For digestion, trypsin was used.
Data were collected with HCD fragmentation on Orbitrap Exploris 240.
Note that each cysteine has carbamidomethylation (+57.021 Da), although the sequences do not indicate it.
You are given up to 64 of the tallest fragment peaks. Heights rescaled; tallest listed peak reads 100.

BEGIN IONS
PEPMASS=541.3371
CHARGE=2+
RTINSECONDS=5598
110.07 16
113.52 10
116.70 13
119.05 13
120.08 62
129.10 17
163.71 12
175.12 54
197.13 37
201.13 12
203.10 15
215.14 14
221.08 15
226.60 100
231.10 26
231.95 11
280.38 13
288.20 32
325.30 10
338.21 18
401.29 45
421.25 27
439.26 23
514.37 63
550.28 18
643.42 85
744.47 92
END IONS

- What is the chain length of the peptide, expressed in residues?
  9 residues in total.

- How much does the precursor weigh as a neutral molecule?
  By the relation M = (m/z − 1.00728) × 2, M is 1080.660 Da.

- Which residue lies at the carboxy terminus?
  R (arginine).

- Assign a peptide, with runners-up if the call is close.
  (pyro)-QLLTEILLR
Certainty: 99%

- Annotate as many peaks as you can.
  175.12	y1
288.20	y2
401.29	y3
514.37	y4
643.42	y5
744.47	y6
338.21	b3
439.26	b4
421.25	b4-H2O
197.13	a2
203.10	int TE-CO
215.14	int LT
231.10	int TE

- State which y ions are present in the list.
  y1, y2, y3, y4, y5 and y6.